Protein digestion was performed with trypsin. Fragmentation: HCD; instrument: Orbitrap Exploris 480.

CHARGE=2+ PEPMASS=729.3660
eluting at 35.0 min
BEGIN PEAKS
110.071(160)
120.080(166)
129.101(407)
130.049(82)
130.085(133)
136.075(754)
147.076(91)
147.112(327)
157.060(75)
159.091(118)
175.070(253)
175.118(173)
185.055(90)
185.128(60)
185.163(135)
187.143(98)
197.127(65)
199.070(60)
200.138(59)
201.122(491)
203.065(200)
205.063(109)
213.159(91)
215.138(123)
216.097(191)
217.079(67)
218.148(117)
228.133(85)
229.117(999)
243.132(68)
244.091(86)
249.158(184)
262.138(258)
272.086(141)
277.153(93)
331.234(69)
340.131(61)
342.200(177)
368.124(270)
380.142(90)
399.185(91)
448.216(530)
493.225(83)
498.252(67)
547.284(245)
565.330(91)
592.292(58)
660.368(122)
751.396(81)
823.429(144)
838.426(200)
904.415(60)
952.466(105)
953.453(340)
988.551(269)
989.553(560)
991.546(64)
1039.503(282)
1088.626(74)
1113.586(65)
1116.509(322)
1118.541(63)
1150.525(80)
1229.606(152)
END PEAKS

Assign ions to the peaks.
120.080: imm. F, 129.101: y(1)-H2O, 130.085: y(1)-NH3, 136.075: imm. Y, 147.112: y(1), 200.138: y(2)-H2O, 201.122: a(2), 218.148: y(2), 229.117: b(2), 331.234: y(3), 342.200: b(3), 565.330: y(5), 751.396: y(7), 838.426: y(8), 953.453: y(9), 1116.509: y(10), 1229.606: y(11)

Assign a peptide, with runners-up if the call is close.
1. VELYDSGESFIAK [probable, 90%]

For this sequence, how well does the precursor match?
The m/z should be 729.3616 in theory, so the error is +6.1 ppm.

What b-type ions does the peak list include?
b2 and b3.